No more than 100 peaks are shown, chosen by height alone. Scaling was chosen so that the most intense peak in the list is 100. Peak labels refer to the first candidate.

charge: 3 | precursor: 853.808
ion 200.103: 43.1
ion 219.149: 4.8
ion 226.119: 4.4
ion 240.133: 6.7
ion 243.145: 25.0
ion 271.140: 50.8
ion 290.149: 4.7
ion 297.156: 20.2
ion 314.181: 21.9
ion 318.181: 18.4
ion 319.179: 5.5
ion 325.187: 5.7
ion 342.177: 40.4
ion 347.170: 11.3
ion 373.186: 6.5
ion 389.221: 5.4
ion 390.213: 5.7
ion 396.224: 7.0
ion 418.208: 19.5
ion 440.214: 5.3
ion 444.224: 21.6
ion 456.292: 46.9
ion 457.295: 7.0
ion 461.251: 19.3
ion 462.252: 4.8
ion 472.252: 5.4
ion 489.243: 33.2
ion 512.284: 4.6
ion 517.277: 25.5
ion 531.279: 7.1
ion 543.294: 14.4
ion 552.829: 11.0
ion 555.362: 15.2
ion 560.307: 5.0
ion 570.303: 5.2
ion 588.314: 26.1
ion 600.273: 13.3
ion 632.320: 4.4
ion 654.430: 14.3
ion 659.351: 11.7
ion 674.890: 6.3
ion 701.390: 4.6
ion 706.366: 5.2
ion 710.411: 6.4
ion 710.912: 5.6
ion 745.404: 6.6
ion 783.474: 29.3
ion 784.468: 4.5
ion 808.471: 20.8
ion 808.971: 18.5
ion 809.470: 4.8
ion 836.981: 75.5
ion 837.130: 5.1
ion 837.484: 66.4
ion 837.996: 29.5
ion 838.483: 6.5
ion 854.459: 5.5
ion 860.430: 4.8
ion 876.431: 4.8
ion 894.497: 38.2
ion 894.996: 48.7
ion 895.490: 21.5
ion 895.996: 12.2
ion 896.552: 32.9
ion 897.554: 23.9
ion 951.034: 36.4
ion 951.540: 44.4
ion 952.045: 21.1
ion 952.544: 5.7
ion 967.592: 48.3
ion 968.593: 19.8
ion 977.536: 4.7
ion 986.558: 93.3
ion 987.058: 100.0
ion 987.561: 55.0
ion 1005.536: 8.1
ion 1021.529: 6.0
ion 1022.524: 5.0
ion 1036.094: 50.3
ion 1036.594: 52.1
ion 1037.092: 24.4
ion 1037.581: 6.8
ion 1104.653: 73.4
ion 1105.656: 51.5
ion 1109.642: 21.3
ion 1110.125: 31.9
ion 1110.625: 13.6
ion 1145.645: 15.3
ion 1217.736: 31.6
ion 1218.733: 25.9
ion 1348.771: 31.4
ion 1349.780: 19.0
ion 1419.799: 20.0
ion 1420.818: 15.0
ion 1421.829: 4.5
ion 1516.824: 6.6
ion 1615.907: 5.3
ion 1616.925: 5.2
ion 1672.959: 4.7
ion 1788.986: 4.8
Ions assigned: [(200.103, "b3"), (243.145, "a4"), (271.140, "b4"), (290.149, "internal AAF"), (314.181, "a5"), (318.181, "internal AFV"), (325.187, "internal GPVA"), (342.177, "b5"), (347.170, "internal GAAF"), (389.221, "internal AAFV"), (456.292, "y4"), (457.295, "y4 isotope"), (461.251, "a6"), (462.252, "a6 isotope"), (489.243, "b6"), (552.829, "y10++"), (555.362, "y5"), (570.303, "b7-H2O"), (588.314, "b7"), (654.430, "y6"), (659.351, "b8"), (674.890, "y12++"), (710.411, "y13++"), (710.912, "y13++ isotope"), (783.474, "y7"), (808.471, "y15++"), (808.971, "y15++ isotope"), (809.470, "y15++ 2nd isotope"), (836.981, "y16++"), (837.484, "y16++ isotope"), (894.497, "y17++"), (894.996, "y17++ isotope"), (895.490, "y17++ 2nd isotope"), (895.996, "y17++ 3rd isotope"), (896.552, "y8"), (897.554, "y8 isotope"), (951.034, "y18++"), (951.540, "y18++ isotope"), (952.045, "y18++ 2nd isotope"), (952.544, "y18++ 3rd isotope"), (967.592, "y9"), (968.593, "y9 isotope"), (986.558, "y19++"), (987.058, "y19++ isotope"), (987.561, "y19++ 2nd isotope"), (1036.094, "y20++"), (1036.594, "y20++ isotope"), (1037.092, "y20++ 2nd isotope"), (1104.653, "y10"), (1105.656, "y10 isotope"), (1217.736, "y11"), (1218.733, "y11 isotope"), (1348.771, "y12"), (1349.780, "y12 isotope"), (1419.799, "y13"), (1672.959, "y16")]
Peptide call: AAGAAFVALDGPVAMIHAIEVVPALR
Estimated probability: 0.99
Modified residues: none
Formula: C117H191N31O31S
Theoretical neutral mass: 2558.4043 Da
Matched intensity: 80%
From protein: GCN5-related N-acetyltransferase (Pden_1981, A1B3H9)
Order not shown by the fragments: A1-G3, P12-V13, P23-R26

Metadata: The sample was prepared from Paracoccus denitrificans SD1. Sample conditions: material: cells. Proteins were cut into peptides with trypsin. The mass spectrometer used was Orbitrap Exploris 480, with HCD as the fragmentation method.